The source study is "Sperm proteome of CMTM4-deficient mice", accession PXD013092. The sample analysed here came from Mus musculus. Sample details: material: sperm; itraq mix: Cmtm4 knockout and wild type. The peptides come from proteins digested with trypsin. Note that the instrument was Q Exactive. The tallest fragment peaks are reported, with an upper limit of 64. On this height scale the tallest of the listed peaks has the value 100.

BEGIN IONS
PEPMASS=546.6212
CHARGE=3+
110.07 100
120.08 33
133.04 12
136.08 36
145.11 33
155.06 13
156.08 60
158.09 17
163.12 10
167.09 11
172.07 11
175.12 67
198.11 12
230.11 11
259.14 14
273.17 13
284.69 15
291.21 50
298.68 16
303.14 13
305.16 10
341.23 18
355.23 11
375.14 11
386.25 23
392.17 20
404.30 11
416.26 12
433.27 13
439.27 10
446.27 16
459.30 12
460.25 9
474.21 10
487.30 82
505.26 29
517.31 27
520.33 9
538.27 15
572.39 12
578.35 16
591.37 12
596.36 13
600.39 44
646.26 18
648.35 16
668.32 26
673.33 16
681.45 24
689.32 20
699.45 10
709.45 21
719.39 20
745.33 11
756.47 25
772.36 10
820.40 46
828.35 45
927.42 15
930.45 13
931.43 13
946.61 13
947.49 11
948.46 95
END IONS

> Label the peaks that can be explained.
156.08 = y1+, 303.14 = y2+, 474.21 = y4+, 646.26 = y6+, 745.33 = y7+, 416.26 = b3+, 487.30 = b4+, 600.39 = b5+, 699.45 = b6+, 756.47 = b7+, 341.23 = b2-H2O+, 459.30 = a4+, 572.39 = a5+, 230.11 = int(TGA), 110.07 = H immonium, 120.08 = F immonium, 145.11 = cleaved tag

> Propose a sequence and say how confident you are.
[iTRAQ4plex]-LTGAIVGHVGDGNFH [99%]